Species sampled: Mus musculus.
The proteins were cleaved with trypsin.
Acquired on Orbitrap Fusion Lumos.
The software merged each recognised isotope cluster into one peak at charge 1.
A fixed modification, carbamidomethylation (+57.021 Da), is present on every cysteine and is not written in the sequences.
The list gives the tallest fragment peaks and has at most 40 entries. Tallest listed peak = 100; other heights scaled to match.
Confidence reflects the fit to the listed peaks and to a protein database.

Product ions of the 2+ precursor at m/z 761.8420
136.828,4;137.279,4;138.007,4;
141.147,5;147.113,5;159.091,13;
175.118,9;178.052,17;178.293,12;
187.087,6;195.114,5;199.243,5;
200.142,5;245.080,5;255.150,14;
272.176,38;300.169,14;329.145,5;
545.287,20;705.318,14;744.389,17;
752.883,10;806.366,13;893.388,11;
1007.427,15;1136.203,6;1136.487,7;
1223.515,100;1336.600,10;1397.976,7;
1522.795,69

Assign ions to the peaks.
m/z 175.12: y1
m/z 545.29: y4
m/z 705.32: y5
m/z 806.37: y6
m/z 893.39: y7
m/z 1007.43: y8
m/z 1136.49: y9
m/z 1223.52: y10
m/z 1336.60: y11
m/z 300.17: b2
m/z 272.18: a2
m/z 159.09: W immonium

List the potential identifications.
WLSENSTCPICR
Reliability: 0.99

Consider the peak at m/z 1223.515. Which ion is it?
The ion observed at m/z 1223.515 is y10. It represents the last 10 residues (SENSTCPICR), charge 1+.

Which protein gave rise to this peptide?
E3 ubiquitin-protein ligase RLIM (Rlim, Q9WTV7), residues 576 to 587.

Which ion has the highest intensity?
The annotation at m/z 1223.515 is y10, which stands for the last 10 residues (SENSTCPICR), charge 1+.